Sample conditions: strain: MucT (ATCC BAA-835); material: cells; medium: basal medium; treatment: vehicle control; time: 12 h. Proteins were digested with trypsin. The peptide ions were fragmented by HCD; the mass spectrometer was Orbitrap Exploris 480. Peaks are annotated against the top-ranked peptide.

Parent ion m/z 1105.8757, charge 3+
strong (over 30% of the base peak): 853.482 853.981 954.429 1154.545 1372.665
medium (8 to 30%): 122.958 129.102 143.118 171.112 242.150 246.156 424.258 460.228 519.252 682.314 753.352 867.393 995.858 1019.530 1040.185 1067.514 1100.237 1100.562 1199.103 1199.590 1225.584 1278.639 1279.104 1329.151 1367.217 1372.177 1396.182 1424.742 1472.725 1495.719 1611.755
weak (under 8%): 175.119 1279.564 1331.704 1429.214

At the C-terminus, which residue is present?
Arginine [R].

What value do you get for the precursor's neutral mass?
3314.605 Da. Working: subtract the proton mass 1.00728 from the m/z, then multiply by 3.

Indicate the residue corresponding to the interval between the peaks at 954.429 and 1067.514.
A gap of 113.085 fits leucine or isoleucine (L/I), residue mass 113.084.

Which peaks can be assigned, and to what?
m/z 175.12: y(1) +R
m/z 246.16: y(2) +A
m/z 519.25: y(5) +GTD
m/z 682.31: y(6) +Y
m/z 753.35: y(7) +A
m/z 867.39: y(8) +N
m/z 954.43: y(9) +S
m/z 1067.51: y(10) +I
m/z 1154.55: y(11) +S
m/z 1225.58: y(12) +A
m/z 1372.67: y(13) +F
m/z 1199.10: y(22)^2+
m/z 1372.18: y(26)^2+
m/z 171.11: b(2) +AV
m/z 242.15: b(3) +A
m/z 460.23: b(5) +MS
m/z 1611.76: y(15)-H2O
m/z 143.12: a(2)

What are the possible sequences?
AVAMSISTGTPLNKLSDEQFASISNAYGTDAR, 99%

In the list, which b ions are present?
b2, b3 and b5.

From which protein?
Argininosuccinate lyase (argH, B2UQD9), residues 391 to 422.